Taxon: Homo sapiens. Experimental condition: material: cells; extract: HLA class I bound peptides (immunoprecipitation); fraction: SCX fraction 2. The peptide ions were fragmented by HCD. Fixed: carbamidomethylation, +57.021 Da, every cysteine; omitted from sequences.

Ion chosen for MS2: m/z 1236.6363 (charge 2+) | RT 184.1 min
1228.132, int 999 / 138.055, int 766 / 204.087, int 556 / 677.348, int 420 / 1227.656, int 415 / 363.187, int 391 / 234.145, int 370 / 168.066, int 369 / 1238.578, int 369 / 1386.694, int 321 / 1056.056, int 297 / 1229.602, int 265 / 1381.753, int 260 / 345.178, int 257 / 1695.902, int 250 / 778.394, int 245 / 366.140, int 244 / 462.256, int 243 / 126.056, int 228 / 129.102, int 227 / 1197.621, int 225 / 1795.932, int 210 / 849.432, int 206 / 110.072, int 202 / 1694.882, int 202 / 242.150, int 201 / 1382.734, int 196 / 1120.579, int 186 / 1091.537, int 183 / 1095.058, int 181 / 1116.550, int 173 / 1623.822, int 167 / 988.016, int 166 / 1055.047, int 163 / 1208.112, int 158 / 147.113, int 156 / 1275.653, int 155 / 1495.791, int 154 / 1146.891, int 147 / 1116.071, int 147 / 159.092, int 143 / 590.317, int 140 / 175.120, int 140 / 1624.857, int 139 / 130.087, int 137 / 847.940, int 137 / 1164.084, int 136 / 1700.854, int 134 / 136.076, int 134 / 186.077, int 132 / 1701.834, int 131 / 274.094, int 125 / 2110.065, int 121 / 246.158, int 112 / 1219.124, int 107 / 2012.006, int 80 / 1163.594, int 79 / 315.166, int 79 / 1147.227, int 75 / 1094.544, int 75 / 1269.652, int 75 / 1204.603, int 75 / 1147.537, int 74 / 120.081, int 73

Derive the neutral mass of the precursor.
M = (m/z − 1.00728) × 2 = 2471.258 Da.

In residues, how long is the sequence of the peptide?
Length: 22 residues.

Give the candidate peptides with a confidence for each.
{"LQQENSILRDALNQATSQVESK": "99%"}

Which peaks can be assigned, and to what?
129.102 = y1-18 | 130.087 = y1-17 | 147.113 = y1 | 234.145 = y2 | 242.150 = b2 | 315.166 = internal NSI | 345.178 = y3-18 | 363.187 = y3 | 462.256 = y4 | 590.317 = y5 | 677.348 = y6 | 778.394 = y7 | 847.940 = b15^2 | 849.432 = y8 | 1091.537 = y10 | 1116.071 = y20^2 | 1163.594 = b21^2 | 1197.621 = b10 | 1204.603 = y11 | 1228.132 = precursor-17^2 | 1275.653 = y12 | 1381.753 = b12 | 1495.791 = b13 | 1694.882 = b15 | 1795.932 = b16 | 2110.065 = b19